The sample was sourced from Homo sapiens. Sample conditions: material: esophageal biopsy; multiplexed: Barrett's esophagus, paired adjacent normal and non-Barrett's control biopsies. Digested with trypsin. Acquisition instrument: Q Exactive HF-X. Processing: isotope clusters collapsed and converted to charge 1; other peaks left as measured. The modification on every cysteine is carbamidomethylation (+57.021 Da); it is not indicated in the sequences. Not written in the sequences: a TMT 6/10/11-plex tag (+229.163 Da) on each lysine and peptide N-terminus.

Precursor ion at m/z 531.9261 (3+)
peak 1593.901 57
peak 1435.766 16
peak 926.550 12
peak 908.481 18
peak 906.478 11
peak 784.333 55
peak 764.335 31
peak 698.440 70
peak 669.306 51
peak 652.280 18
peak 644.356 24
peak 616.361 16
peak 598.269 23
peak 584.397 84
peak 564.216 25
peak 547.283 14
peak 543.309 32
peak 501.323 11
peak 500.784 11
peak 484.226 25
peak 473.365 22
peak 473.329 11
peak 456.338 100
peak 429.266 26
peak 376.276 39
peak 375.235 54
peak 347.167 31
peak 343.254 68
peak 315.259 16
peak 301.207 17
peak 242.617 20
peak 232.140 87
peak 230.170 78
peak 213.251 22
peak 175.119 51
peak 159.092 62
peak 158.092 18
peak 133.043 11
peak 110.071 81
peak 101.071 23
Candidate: AQNTWGCGN[+0.9840]SLR
Confidence: 0.98
Could also be: nothing close
Chemical formula: C63[13C]4H105N20[15N]O22S
Intensity explained: 32%
Bonds covered: 8 of 11
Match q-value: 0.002
Protein match: Prelamin-A/C (LMNA, P02545)
Taxon: Homo sapiens
Peak labels: 101.071 imm Q | 133.043 imm C(cam) | 158.092 y1-NH3 | 159.092 imm W | 175.119 y1 | 230.170 whole tag | 301.207 b1 | 375.235 y3 | 429.266 b2 | 543.309 b3 | 547.283 y5 | 616.361 a4 | 644.356 b4 | 764.335 y7